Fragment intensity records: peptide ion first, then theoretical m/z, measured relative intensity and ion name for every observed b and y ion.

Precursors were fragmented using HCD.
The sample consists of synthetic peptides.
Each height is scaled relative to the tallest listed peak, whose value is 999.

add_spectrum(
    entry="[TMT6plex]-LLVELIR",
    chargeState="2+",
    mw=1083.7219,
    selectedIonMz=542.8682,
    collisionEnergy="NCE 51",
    peaks={
    797.533: (20, "b5"),
    742.482: (70, "y6"),
    684.449: (529, "b4"),
    629.398: (50, "y5"),
    555.407: (619, "b3"),
    530.330: (50, "y4"),
    456.338: (999, "b2"),
    401.287: (190, "y3"),
    343.254: (789, "b1"),
    288.203: (110, "y2"),
    175.119: (909, "y1")
}
)

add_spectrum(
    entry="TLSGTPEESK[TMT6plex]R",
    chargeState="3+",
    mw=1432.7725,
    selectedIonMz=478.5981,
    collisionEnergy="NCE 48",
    peaks={
    974.547: (260, "y6"),
    877.494: (70, "y5"),
    748.451: (100, "y4"),
    619.409: (90, "y3"),
    610.328: (450, "y9(2+)"),
    566.812: (150, "y8(2+)"),
    538.301: (60, "y7(2+)"),
    487.777: (629, "y6(2+)"),
    439.251: (110, "y5(2+)"),
    374.729: (310, "y4(2+)"),
    310.208: (250, "y3(2+)"),
    266.692: (80, "y2(2+)"),
    215.139: (350, "b2"),
    175.119: (999, "y1")
}
)

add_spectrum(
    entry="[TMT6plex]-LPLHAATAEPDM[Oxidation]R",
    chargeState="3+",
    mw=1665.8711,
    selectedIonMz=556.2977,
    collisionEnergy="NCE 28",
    peaks={
    977.436: (80, "y9"),
    906.399: (110, "y8"),
    835.361: (120, "y7"),
    761.487: (10, "b5"),
    734.314: (90, "y6"),
    690.450: (50, "b4"),
    673.369: (130, "b11(2+)"),
    663.277: (70, "y5"),
    567.329: (280, "b9(2+)"),
    557.751: (50, "y10(2+)"),
    553.391: (509, "b3"),
    534.234: (200, "y4"),
    502.808: (70, "b8(2+)"),
    467.290: (190, "b7(2+)"),
    440.307: (20, "b2"),
    416.766: (460, "b6(2+)"),
    381.247: (759, "b5(2+)"),
    345.729: (999, "b4(2+)"),
    343.254: (60, "b1"),
    322.154: (300, "y2"),
    267.621: (10, "y4(2+)"),
    175.119: (20, "y1")
}
)

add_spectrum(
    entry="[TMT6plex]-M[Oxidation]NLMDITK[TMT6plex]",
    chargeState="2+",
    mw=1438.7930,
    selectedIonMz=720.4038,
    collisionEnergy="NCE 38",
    peaks={
    1063.602: (170, "y7"),
    963.484: (40, "b6"),
    949.559: (120, "y6"),
    850.400: (100, "b5"),
    836.475: (290, "y5"),
    735.373: (30, "b4"),
    705.434: (370, "y4"),
    604.333: (100, "b3"),
    590.407: (999, "y3"),
    491.249: (120, "b2"),
    477.323: (739, "y2"),
    377.206: (160, "b1"),
    376.276: (879, "y1")
}
)